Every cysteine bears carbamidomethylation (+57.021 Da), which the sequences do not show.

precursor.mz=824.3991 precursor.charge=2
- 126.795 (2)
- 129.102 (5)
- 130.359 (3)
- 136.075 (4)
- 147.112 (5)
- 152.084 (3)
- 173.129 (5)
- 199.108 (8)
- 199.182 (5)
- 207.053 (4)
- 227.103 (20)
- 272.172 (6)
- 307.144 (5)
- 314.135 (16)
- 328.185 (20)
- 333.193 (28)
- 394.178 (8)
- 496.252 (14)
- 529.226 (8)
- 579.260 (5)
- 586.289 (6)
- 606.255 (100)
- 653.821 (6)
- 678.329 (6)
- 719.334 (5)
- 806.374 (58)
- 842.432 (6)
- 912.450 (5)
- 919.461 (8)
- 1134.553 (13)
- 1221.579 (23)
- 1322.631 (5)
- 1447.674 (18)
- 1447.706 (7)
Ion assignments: y1 +K (147.112) | y2 +C (307.144) | y3 +S (394.178) | y5 +PD (606.255) | y6 +L (719.334) | y7 +S (806.374) | y8 +I (919.461) | y10 +SQ (1134.553) | y11 +S (1221.579) | y13 +PE (1447.674) | b8 (842.432) | y1-H2O (129.102) | a2 (173.129) | int PE-CO (199.108) | int PE (227.103) | int SPE (314.135) | int PESSQ (529.226)
Top candidate: ISPESSQISLPDSCK
Certainty: 0.99
Formula: C68H114N18O27S; Mass error: +0.9 ppm; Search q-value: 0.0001; From protein: Uncharacterized protein LOC113496067 (LOC113496067, A0A7E5VRR3); Location: 566-580; Organism: Trichoplusia ni

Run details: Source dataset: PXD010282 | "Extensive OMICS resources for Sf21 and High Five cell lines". The study's record names Spodoptera frugiperda and Trichoplusia ni. The sample: strain: High Five; material: cells; extract: tryptic peptides, high pH reversed-phase prefractionated; method: MaxQuant Andromeda peak list, HCD FTMS. Protein digestion was performed with trypsin. Fragment m/z values are singly charged equivalents where a charge could be assigned, and as recorded otherwise.